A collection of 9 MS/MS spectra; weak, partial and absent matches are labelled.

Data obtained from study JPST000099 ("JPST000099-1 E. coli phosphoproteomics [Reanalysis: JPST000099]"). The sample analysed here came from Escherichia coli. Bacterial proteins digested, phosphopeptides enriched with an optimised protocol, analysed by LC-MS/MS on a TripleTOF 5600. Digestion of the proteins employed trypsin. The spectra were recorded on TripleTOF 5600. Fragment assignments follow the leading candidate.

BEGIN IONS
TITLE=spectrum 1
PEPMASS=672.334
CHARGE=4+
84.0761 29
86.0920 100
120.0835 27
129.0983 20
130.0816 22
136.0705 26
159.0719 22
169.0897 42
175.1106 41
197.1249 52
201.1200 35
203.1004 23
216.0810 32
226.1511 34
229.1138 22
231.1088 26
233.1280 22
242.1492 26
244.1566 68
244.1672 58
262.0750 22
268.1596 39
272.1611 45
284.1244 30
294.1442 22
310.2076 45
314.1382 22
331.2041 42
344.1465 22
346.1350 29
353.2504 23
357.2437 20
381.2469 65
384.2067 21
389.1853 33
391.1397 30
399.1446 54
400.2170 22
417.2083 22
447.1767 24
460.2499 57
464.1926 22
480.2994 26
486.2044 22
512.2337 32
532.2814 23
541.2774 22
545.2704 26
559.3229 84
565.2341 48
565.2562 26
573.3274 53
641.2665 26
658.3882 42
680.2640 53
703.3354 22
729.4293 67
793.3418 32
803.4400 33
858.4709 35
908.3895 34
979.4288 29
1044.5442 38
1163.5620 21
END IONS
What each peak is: {"464.1926": "y3", "565.2341": "y4", "680.2640": "y5", "793.3418": "y6", "908.3895": "y7", "979.4288": "y8", "703.3354": "y12^2", "294.1442": "b3-NH3", "1163.5620": "b11-NH3"}
Top hit: VNPADDIEVINTELALADLDTC[Carbamidomethyl]ER, 90% / SALQYAASVAGLM[Oxidation]ITTEC[Carbamidomethyl]MVTDLPK, 5%
The evidence is split between these peptides.
Matched intensity: 13%
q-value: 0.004
Protein's organism: Escherichia coli
Residues the ladder does not order: V1-T12, E13-L16, C22-R24

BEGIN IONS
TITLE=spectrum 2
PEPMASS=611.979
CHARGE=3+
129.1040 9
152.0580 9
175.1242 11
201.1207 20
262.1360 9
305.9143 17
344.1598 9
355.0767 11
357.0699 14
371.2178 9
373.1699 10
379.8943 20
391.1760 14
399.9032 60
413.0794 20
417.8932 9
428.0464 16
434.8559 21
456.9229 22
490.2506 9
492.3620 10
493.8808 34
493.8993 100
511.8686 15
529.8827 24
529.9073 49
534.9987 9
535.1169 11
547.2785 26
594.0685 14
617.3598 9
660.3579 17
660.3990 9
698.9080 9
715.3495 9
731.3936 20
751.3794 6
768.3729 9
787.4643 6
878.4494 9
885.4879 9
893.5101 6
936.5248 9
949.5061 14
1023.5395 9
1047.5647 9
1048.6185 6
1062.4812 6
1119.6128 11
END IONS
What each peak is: {"262.1360": "y2", "391.1760": "y3", "490.2506": "y4", "547.2785": "y5", "660.3579": "y6", "731.3936": "y7", "715.3495": "b6", "129.1040": "y1-H2O", "373.1699": "y3-H2O", "768.3729": "b7-H2O", "201.1207": "a2"}
Top hit: DLTQAWAVAM[Oxidation]ALGVEDK, 90%
Matched intensity: 19%
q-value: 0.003
Protein's organism: Escherichia coli
Residues the ladder does not order: D1-W6, A7-M10, D16-K17

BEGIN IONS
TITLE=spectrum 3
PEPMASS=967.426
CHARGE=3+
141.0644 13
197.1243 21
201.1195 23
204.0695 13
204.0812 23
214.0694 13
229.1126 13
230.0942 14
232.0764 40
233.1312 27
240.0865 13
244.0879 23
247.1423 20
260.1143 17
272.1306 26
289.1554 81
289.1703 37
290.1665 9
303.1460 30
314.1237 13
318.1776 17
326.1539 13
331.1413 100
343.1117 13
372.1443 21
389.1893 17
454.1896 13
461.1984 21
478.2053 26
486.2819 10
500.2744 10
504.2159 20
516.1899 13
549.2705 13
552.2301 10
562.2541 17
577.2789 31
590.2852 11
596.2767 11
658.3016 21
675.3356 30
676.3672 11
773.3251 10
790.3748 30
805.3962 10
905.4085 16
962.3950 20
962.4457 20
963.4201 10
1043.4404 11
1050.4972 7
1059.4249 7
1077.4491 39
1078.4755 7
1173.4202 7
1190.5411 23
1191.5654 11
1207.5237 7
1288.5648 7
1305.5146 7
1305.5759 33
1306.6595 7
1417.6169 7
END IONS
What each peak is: {"562.2541": "y5", "675.3356": "y6", "790.3748": "y7", "905.4085": "y8", "1077.4491": "y10", "1190.5411": "y11", "1305.5759": "y12", "232.0764": "b2", "331.1413": "b3", "478.2053": "b4", "577.2789": "b5", "805.3962": "b7", "1207.5237": "b10", "272.1306": "y2-NH3", "1059.4249": "y10-H2O", "204.0812": "a2", "303.1460": "a3"}
Top hit: C[Carbamidomethyl]AVFVVEQNC[Carbamidomethyl]PYQDIDGDDLTGDNR, 99%
Matched intensity: 40%
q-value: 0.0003
Protein's organism: Escherichia coli
Residues the ladder does not order: C1-A2, V6-E7, Q8-C10, P11-Q13, D16-G17, T21-R25

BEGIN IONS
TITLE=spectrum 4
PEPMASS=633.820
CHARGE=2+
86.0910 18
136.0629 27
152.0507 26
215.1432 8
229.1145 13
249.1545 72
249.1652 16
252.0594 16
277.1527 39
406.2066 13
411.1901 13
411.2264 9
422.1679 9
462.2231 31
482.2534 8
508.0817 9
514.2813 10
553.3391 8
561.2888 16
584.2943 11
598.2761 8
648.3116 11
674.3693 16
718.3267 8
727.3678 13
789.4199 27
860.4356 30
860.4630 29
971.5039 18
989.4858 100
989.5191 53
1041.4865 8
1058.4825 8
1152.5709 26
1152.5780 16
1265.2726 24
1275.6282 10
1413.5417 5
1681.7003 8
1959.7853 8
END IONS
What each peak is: {"277.1527": "b2", "789.4199": "b8", "860.4630": "b9", "989.4858": "b10"}
Top hit: YIVDGAAVAEMK, 75% / something else, 25%

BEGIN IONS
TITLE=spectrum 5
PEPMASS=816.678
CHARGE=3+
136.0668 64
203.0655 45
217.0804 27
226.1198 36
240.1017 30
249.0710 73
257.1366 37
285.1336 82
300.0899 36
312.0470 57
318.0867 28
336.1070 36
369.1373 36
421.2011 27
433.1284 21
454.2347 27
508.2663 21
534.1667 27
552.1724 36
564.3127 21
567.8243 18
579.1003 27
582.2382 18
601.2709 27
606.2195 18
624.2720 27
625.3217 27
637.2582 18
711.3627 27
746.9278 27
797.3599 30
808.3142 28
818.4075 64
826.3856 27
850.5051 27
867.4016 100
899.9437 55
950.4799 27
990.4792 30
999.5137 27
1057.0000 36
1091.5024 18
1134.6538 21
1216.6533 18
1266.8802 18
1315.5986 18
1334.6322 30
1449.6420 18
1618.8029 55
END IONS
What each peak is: {"249.0710": "y2", "336.1070": "y3", "552.1724": "y5", "285.1336": "b2", "433.1284": "y4-H2O", "534.1667": "y5-H2O", "625.3217": "b6-H2O", "454.2347": "b9-H2O^2", "818.4075": "b16-H2O^2", "257.1366": "a2"}
Top hit: FHTLSGGKPQVEGAEDY[Phospho]TDSDD, 25% / FHTLS[Phospho]GGKPQVEGAEDYTDSDD, 15% / FHT[Phospho]LSGGKPQVEGAEDYTDSDD, 10% / something else, 50%
Too few site-determining ions to place the modification firmly.

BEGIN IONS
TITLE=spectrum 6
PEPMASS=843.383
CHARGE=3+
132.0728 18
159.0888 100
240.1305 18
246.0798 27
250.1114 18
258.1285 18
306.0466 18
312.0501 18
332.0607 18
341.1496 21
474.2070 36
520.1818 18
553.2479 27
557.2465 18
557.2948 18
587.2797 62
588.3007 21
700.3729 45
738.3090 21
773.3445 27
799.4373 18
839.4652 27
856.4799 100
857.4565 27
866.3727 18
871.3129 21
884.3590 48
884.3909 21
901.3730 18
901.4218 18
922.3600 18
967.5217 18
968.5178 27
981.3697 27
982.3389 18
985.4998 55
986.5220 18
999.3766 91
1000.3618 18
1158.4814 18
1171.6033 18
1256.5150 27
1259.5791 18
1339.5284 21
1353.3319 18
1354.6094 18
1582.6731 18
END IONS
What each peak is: {"587.2797": "y4", "700.3729": "y5", "799.4373": "y6", "985.4998": "y8", "474.2070": "b4", "557.2465": "b5-H2O", "901.3730": "b8-H2O", "1158.4814": "b10-H2O", "1339.5284": "b11-H2O", "159.0888": "imm(W)"}
Top hit: MNIDTDTQWAT[Phospho]WEGVLNYYK, 65% / MNIDTDT[Phospho]QWATWEGVLNYYK, 15% / MNIDT[Phospho]DTQWATWEGVLNYYK, 10%
Too few site-determining ions to place the modification firmly.
Protein's organism: Escherichia coli

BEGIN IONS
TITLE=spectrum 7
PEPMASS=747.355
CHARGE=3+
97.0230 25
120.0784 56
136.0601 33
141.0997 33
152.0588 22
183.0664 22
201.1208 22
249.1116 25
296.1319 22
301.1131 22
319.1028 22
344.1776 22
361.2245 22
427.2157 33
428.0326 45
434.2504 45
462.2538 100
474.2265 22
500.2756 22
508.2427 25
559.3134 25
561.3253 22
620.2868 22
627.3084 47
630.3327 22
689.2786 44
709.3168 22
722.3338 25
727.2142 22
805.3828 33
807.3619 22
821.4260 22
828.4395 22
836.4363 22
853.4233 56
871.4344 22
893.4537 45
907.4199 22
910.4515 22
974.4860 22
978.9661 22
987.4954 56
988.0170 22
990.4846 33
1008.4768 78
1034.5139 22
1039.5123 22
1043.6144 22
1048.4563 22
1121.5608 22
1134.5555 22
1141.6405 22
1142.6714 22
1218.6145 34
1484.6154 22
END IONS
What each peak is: {"462.2538": "y3", "561.3253": "y4", "836.4363": "y6", "893.4537": "y7", "1008.4768": "y8", "1121.5608": "y9", "987.4954": "y16^2", "344.1776": "y2-NH3", "990.4846": "y8-H2O", "978.9661": "y16-NH3^2", "630.3327": "b6-H3PO4", "807.3619": "b7-H2O", "1134.5555": "b10-H3PO4", "301.1131": "int DGQ", "120.0784": "imm(F)"}
Top hit: S[Phospho]VPVQHPMYIDGQFVTWR, 85% / something else, 15%
Matched intensity: 34%
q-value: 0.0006
Protein's organism: Escherichia coli
Residues the ladder does not order: S1-V2, P3-Y9, Q13-F14, T16-R18

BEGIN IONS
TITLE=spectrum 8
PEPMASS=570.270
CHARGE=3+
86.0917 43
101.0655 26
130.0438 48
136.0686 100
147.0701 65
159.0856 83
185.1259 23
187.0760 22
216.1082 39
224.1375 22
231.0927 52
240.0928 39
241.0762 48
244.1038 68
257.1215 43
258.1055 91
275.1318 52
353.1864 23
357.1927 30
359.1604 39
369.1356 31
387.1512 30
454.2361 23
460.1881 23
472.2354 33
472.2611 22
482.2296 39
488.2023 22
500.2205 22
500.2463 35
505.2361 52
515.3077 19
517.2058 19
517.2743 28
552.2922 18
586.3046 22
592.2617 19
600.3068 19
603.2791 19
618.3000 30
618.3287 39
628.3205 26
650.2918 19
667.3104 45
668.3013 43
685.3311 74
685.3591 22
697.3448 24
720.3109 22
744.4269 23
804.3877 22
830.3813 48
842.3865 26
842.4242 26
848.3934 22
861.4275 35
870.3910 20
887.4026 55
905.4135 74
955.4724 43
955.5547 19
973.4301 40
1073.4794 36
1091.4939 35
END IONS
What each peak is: {"275.1318": "y2", "505.2361": "y4", "618.3000": "y5", "804.3877": "y6", "861.4275": "y7", "500.2463": "b4", "685.3311": "b6", "848.3934": "b7", "905.4135": "b8", "1091.4939": "b9", "258.1055": "y2-NH3", "387.1512": "y3-NH3", "488.2023": "y4-NH3", "600.3068": "y5-H2O", "224.1375": "b2-H2O", "353.1864": "b3-H2O", "482.2296": "b4-H2O", "667.3104": "b6-H2O", "668.3013": "b6-NH3", "830.3813": "b7-H2O", "887.4026": "b8-H2O", "1073.4794": "b9-H2O", "357.1927": "int GWL", "359.1604": "int TEQ"}
Top hit: QLEEQGYGWLTEQQ, 90%
Matched intensity: 42%
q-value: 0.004
Protein's organism: Escherichia coli
Residues the ladder does not order: Q1-E4, Q5-G6, T11-E12

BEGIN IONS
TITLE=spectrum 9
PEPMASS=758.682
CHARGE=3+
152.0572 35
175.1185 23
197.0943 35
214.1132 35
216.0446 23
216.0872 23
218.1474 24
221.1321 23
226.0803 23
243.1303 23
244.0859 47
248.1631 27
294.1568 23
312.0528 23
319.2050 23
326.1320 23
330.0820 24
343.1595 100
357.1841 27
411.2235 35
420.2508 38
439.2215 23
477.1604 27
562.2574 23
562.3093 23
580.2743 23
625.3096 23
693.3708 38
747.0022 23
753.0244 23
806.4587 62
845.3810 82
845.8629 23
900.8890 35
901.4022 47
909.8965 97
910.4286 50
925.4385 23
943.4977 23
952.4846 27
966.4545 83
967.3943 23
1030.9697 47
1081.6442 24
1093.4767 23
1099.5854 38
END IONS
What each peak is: {"218.1474": "y2", "319.2050": "y3", "420.2508": "y4", "580.2743": "y5", "693.3708": "y6", "806.4587": "y7", "943.4977": "y8", "1099.5854": "y10", "845.3810": "y14^2", "909.8965": "y15^2", "966.4545": "y16^2", "1030.9697": "y17^2", "343.1595": "b3", "562.2574": "y5-H2O", "900.8890": "y15-H2O^2", "901.4022": "y15-NH3^2", "197.0943": "b2-NH3", "326.1320": "b3-NH3", "439.2215": "b4-NH3", "294.1568": "int GVH", "216.0446": "imm(Y(ph))"}
Top hit: VNEIETY[Phospho]MDGVHLIC[Carbamidomethyl]TTAK, 98%
Matched intensity: 57%
Protein's organism: Escherichia coli
Residues the ladder does not order: V1-N2, T6-D9, G10-V11, A18-K19